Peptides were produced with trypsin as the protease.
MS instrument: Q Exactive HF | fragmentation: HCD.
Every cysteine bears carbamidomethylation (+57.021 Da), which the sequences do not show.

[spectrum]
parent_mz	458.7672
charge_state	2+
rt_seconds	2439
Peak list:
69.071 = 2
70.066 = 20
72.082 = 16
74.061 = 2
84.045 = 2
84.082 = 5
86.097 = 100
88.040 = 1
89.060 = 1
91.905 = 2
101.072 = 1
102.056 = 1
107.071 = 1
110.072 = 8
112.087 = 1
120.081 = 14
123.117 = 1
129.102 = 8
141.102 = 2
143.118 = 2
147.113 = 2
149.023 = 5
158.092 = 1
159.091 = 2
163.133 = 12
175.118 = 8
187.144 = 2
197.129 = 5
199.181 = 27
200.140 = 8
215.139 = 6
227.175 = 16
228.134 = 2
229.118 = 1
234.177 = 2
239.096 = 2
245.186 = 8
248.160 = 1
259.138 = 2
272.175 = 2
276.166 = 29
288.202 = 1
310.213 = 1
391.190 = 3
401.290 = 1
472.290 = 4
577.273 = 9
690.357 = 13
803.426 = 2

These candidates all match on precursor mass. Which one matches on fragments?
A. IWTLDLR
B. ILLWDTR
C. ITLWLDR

ILLWDTR, option B.

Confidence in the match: secure
Annotated peaks: 86.097 (imm L/I) | 276.166 (y2) | 199.181 (a2) | 227.175 (b2) | 690.357 (y5) | 577.273 (y4) | 175.118 (y1) | 391.190 (y3) | 159.091 (imm W) | 259.138 (y2-NH3) | 74.061 (imm T) | 112.087 (imm R-NH3) | 88.040 (imm D) | 158.092 (y1-NH3)